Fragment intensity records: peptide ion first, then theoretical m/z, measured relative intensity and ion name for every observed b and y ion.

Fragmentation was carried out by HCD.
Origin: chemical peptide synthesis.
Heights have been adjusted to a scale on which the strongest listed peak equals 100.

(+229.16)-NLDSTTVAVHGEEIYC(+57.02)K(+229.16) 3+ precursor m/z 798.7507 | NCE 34
344.213 = 10.0 [b1]
376.276 = 26.0 [y1]
457.297 = 8.0 [b2]
536.306 = 41.0 [y2]
572.324 = 29.0 [b3]
632.813 = 84.0 [y8^2]
634.346 = 26.0 [b10^2]
659.356 = 5.0 [b4]
662.857 = 27.0 [b11^2]
682.348 = 12.0 [y9^2]
699.370 = 74.0 [y3]
717.866 = 8.0 [y10^2]
727.378 = 34.0 [b12^2]
760.404 = 15.0 [b5]
791.899 = 60.0 [b13^2]
812.454 = 33.0 [y4]
848.441 = 19.0 [b14^2]
861.452 = 42.0 [b6]
911.964 = 4.0 [y14^2]
929.973 = 4.0 [b15^2]
941.496 = 33.0 [y5]
960.520 = 34.0 [b7]
1031.557 = 100.0 [b8]
1070.539 = 23.0 [y6]
1127.560 = 97.0 [y7]
1130.625 = 73.0 [b9]
1264.619 = 40.0 [y8]
1363.688 = 6.0 [y9]
1434.725 = 5.0 [y10]

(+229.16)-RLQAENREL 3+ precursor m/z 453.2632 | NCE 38
132.102 = 42.0 [y1]
193.639 = 45.0 [b1^2]
314.211 = 23.0 [b3^2]
349.729 = 25.0 [b4^2]
386.271 = 16.0 [b1]
414.250 = 99.0 [b5^2]
417.246 = 16.0 [y3]
471.272 = 100.0 [b6^2]
499.355 = 83.0 [b2]
531.289 = 94.0 [y4]
660.331 = 58.0 [y5]
731.368 = 72.0 [y6]
859.427 = 12.0 [y7]
941.537 = 11.0 [b6]
972.511 = 11.0 [y8]

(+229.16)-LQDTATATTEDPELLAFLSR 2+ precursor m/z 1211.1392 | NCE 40
175.119 = 8.0 [y1]
262.151 = 3.0 [y2]
343.254 = 16.0 [b1]
375.235 = 2.0 [y3]
471.313 = 10.0 [b2]
522.303 = 3.0 [y4]
586.340 = 32.0 [b3]
593.341 = 4.0 [y5]
687.387 = 11.0 [b4]
706.425 = 3.0 [y6]
758.425 = 10.0 [b5]
819.509 = 11.0 [y7]
859.472 = 9.0 [b6]
930.509 = 7.0 [b7]
1031.557 = 4.0 [b8]
1045.604 = 100.0 [y9]
1132.605 = 1.0 [b9]
1160.631 = 3.0 [y10]
1261.647 = 3.0 [b10]
1289.674 = 1.0 [y11]
1376.674 = 12.0 [b11]
1390.721 = 1.0 [y12]
1491.769 = 2.0 [y13]
1562.806 = 2.0 [y14]
1734.891 = 1.0 [y16]
1835.938 = 2.0 [y17]

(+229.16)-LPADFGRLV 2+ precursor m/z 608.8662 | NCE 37
118.086 = 2.0 [y1]
231.170 = 14.0 [y2]
343.254 = 100.0 [b1]
387.271 = 2.0 [y3]
437.743 = 3.0 [y8^2]
440.307 = 2.0 [b2]
444.293 = 3.0 [y4]
493.785 = 23.0 [b7^2]
511.344 = 5.0 [b3]
550.327 = 2.0 [b8^2]
591.361 = 82.0 [y5]
626.371 = 57.0 [b4]
706.388 = 4.0 [y6]
773.440 = 4.0 [b5]
777.425 = 3.0 [y7]
830.461 = 4.0 [b6]
874.478 = 60.0 [y8]

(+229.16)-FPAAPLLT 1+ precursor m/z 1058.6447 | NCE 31
233.150 = 3.0 [y2]
377.239 = 59.0 [b1]
443.286 = 20.0 [y4]
474.291 = 6.0 [b2]
514.324 = 5.0 [y5]
545.328 = 46.0 [b3]
616.366 = 100.0 [b4]
682.413 = 19.0 [y7]
713.418 = 5.0 [b5]
826.502 = 26.0 [b6]
939.586 = 22.0 [b7]

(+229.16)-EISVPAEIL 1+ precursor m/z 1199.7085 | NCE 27
359.213 = 12.0 [b1]
472.297 = 16.0 [b2]
542.318 = 14.0 [y5]
559.329 = 29.0 [b3]
641.387 = 26.0 [y6]
658.397 = 100.0 [b4]
826.487 = 4.0 [b6]
955.530 = 11.0 [b7]
1068.614 = 5.0 [b8]

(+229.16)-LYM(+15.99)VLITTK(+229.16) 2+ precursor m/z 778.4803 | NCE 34
343.254 = 100.0 [b1]
376.276 = 62.0 [y1]
477.323 = 42.0 [y2]
506.318 = 53.0 [b2]
578.371 = 94.0 [y3]
653.353 = 29.0 [b3]
691.455 = 67.0 [y4]
752.421 = 27.0 [b4]
804.539 = 57.0 [y5]
865.505 = 26.0 [b5]
903.608 = 26.0 [y6]
978.590 = 19.0 [b6]
1050.643 = 6.0 [y7]
1079.637 = 5.0 [b7]
1213.706 = 9.0 [y8]

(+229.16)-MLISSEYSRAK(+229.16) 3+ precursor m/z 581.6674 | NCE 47
302.211 = 2.0 [y3^2]
345.727 = 3.0 [y4^2]
361.211 = 100.0 [b1]
376.276 = 50.0 [y1]
427.258 = 16.0 [y5^2]
447.313 = 60.0 [y2]
474.295 = 97.0 [b2]
491.780 = 2.0 [y6^2]
535.296 = 2.0 [y7^2]
578.812 = 4.0 [y8^2]
587.379 = 43.0 [b3]
635.354 = 7.0 [y9^2]
648.845 = 2.0 [b9^2]
674.411 = 27.0 [b4]
684.363 = 1.0 [b10^2]
690.446 = 2.0 [y4]
691.896 = 7.0 [y10^2]
761.443 = 11.0 [b5]
853.509 = 4.0 [y5]
890.485 = 12.0 [b6]
1053.549 = 3.0 [b7]
1069.584 = 4.0 [y7]
1140.581 = 5.0 [b8]
1156.616 = 13.0 [y8]
1269.700 = 4.0 [y9]
1382.784 = 1.0 [y10]

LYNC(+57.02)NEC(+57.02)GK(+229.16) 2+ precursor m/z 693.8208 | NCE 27
277.155 = 22.0 [b2]
376.276 = 16.0 [y1]
391.198 = 17.0 [b3]
433.297 = 79.0 [y2]
498.726 = 18.0 [y6^2]
551.228 = 11.0 [b4]
555.747 = 82.0 [y7^2]
593.328 = 100.0 [y3]
637.279 = 18.0 [y8^2]
665.271 = 5.0 [b5]
722.370 = 42.0 [y4]
794.314 = 12.0 [b6]
836.413 = 56.0 [y5]
996.444 = 23.0 [y6]
1110.487 = 15.0 [y7]

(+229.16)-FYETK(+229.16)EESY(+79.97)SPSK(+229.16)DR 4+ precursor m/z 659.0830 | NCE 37
175.119 = 100.0 [y1]
290.146 = 9.0 [y2]
324.206 = 11.0 [y3^2]
367.722 = 7.0 [y4^2]
377.239 = 18.0 [b1]
416.248 = 27.0 [y5^2]
459.764 = 10.0 [y6^2]
540.302 = 9.0 [b2]
564.329 = 19.0 [b5^2]
581.279 = 3.0 [y7^2]
621.980 = 6.0 [y11^3]
624.795 = 25.0 [y8^2]
628.850 = 26.0 [b6^2]
655.663 = 24.0 [y12^3]
669.345 = 19.0 [b3]
689.316 = 7.0 [y9^2]
693.371 = 33.0 [b7^2]
698.677 = 4.0 [y13^3]
736.887 = 19.0 [b8^2]
753.031 = 16.0 [y14^3]
753.837 = 2.0 [y10^2]
770.392 = 5.0 [b4]
782.062 = 9.0 [b13^3]
820.404 = 91.0 [b14^3]
831.489 = 5.0 [y5]
858.402 = 5.0 [b9^2]
901.918 = 11.0 [b10^2]
982.990 = 2.0 [y12^2]
1161.550 = 11.0 [y7]

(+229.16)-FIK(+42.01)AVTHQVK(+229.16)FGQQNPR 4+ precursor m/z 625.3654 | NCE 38
175.119 = 8.0 [y1]
272.172 = 13.0 [y2]
330.718 = 35.0 [b3^2]
366.236 = 10.0 [b4^2]
377.239 = 11.0 [b1]
386.215 = 3.0 [y3]
466.294 = 10.0 [b6^2]
490.323 = 14.0 [b2]
514.273 = 5.0 [y4]
523.293 = 24.0 [y11^3]
534.824 = 12.0 [b7^2]
551.680 = 9.0 [b10^3]
556.976 = 9.0 [y12^3]
598.853 = 19.0 [b8^2]
600.703 = 4.0 [b11^3]
602.343 = 35.0 [y8^2]
619.710 = 6.0 [b12^3]
648.387 = 5.0 [b9^2]
651.878 = 67.0 [y9^2]
660.428 = 50.0 [b3]
699.353 = 16.0 [y6]
705.082 = 4.0 [b14^3]
715.907 = 100.0 [y10^2]
731.465 = 75.0 [b4]
743.097 = 7.0 [b15^3]
775.448 = 6.0 [b16^3]
784.436 = 66.0 [y11^2]
830.534 = 28.0 [b5]
834.960 = 44.0 [y12^2]
846.422 = 17.0 [y7]
884.494 = 10.0 [y13^2]
920.013 = 9.0 [y14^2]
931.581 = 21.0 [b6]
1203.680 = 4.0 [y8]

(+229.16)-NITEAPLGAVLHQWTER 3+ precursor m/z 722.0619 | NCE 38
175.119 = 14.0 [y1]
304.162 = 2.0 [y2]
344.213 = 10.0 [b1]
405.209 = 7.0 [y3]
428.707 = 22.0 [y6^2]
457.297 = 13.0 [b2]
485.249 = 6.0 [y7^2]
534.783 = 3.0 [y8^2]
558.345 = 11.0 [b3]
570.301 = 2.0 [y9^2]
591.289 = 21.0 [y4]
598.812 = 6.0 [y10^2]
655.354 = 2.0 [y11^2]
687.387 = 55.0 [b4]
703.881 = 7.0 [y12^2]
719.347 = 32.0 [y5]
723.419 = 2.0 [b12^2]
739.399 = 2.0 [y13^2]
758.425 = 100.0 [b5]
787.449 = 3.0 [b13^2]
855.477 = 3.0 [b6]
856.406 = 46.0 [y6]
968.561 = 5.0 [b7]
969.490 = 31.0 [y7]
1025.583 = 10.0 [b8]
1068.558 = 11.0 [y8]
1096.620 = 16.0 [b9]
1139.596 = 5.0 [y9]
1195.688 = 6.0 [b10]
1196.617 = 19.0 [y10]
1308.772 = 4.0 [b11]
1309.701 = 6.0 [y11]
1406.754 = 4.0 [y12]

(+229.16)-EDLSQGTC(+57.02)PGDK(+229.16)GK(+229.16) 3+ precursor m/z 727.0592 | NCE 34
359.213 = 13.0 [b1]
376.276 = 5.0 [y1]
395.781 = 100.0 [y3^2]
433.297 = 11.0 [y2]
453.295 = 4.0 [y4^2]
474.240 = 38.0 [b2]
481.805 = 1.0 [y5^2]
530.332 = 51.0 [y6^2]
587.324 = 15.0 [b3]
610.347 = 14.0 [y7^2]
660.871 = 5.0 [y8^2]
674.356 = 11.0 [b4]
689.382 = 15.0 [y9^2]
790.555 = 7.0 [y3]
796.927 = 14.0 [y11^2]
802.414 = 9.0 [b5]
853.469 = 14.0 [y12^2]
859.436 = 5.0 [b6]
873.940 = 3.0 [b12^2]
910.982 = 7.0 [y13^2]
960.484 = 6.0 [b7]
1059.656 = 10.0 [y6]
1120.514 = 6.0 [b8]
1219.687 = 2.0 [y7]
1389.615 = 7.0 [b11]

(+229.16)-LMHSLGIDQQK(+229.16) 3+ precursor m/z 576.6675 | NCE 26
306.180 = 10.3 [b3^2]
316.700 = 3.4 [y3^2]
349.696 = 41.4 [b4^2]
374.214 = 6.9 [y4^2]
376.276 = 41.4 [y1]
406.239 = 17.2 [b5^2]
434.749 = 100.0 [b6^2]
474.295 = 6.9 [b2]
491.291 = 27.6 [b7^2]
504.334 = 44.8 [y2]
515.808 = 3.4 [y7^2]
548.805 = 72.4 [b8^2]
559.324 = 3.4 [y8^2]
611.354 = 17.2 [b3]
612.834 = 27.6 [b9^2]
632.393 = 34.5 [y3]
676.863 = 17.2 [b10^2]
698.386 = 10.3 [b4]
747.420 = 58.6 [y4]
811.470 = 6.9 [b5]
860.504 = 6.9 [y5]
868.491 = 10.3 [b6]
917.525 = 27.6 [y6]
981.575 = 6.9 [b7]
1030.609 = 3.4 [y7]
1096.602 = 6.9 [b8]